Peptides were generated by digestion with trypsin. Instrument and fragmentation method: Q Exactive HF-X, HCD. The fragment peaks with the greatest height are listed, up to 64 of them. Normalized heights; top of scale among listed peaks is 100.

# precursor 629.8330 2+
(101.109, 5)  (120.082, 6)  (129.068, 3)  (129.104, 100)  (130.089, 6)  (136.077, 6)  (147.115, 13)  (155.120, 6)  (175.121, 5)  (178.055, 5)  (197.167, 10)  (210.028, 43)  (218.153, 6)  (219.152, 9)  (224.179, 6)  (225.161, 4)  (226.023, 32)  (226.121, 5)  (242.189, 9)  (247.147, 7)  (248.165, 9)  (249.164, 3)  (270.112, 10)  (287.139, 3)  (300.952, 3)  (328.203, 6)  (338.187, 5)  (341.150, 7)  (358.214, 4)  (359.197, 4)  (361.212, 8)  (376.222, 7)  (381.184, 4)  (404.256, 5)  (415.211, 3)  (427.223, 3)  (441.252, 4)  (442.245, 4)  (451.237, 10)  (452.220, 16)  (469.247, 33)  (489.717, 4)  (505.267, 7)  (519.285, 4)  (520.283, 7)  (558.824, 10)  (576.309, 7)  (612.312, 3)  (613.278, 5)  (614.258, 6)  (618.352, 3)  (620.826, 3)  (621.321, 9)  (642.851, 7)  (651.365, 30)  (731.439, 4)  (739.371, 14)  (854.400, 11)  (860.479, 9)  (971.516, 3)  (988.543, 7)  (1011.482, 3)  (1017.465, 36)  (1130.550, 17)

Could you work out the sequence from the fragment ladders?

Taking the precursor at m/z 629.8330 with its charge of 2+, we get a neutral mass of 1257.651 Da.

Starting from water plus a proton (19.018), the y series reads from the C-terminus:
y1 147.115: +128.097 = K
y2 248.165: +101.050 = T
y3 376.222: +128.057 = Q
y4 505.267: +129.045 = E
y5 576.309: +71.042 = A
y6 739.371: +163.062 = Y
y7 854.400: +115.029 = D
y8 1017.465: +163.065 = Y
y9 1130.550: +113.085 = L/I
Final y -> MH+: 128.11 = K

The b ions, taken from the N-terminus, build up from a proton (1.007):
b2 242.189: +241.182 = a gap consistent with K + L/I
b4 520.283: +278.094 = a gap consistent with D + Y, or F + M, or M + M(+15.99)
b? 1011.482: +491.199 = a gap, not read here
Last b -> MH+ - H2O (whole peptide): 229.17 = a gap, not read here

For the matched peptide, KLYDYAEQTK, the calculated mass is 1257.624 Da. Caveat: nothing in these steps tells L from I.

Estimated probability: 90%
Annotation: 101.109 -> a1 | 129.104 -> y1-18 | 130.089 -> y1-17 | 136.077 -> Y immonium | 147.115 -> y1 | 224.179 -> b2-18 | 225.161 -> b2-17 | 242.189 -> b2 | 248.165 -> y2 | 358.214 -> y3-18 | 359.197 -> y3-17 | 376.222 -> y3 | 505.267 -> y4 | 520.283 -> b4 | 576.309 -> y5 | 620.826 -> prec-18(2+) | 739.371 -> y6 | 854.400 -> y7 | 1011.482 -> b8 | 1017.465 -> y8 | 1130.550 -> y9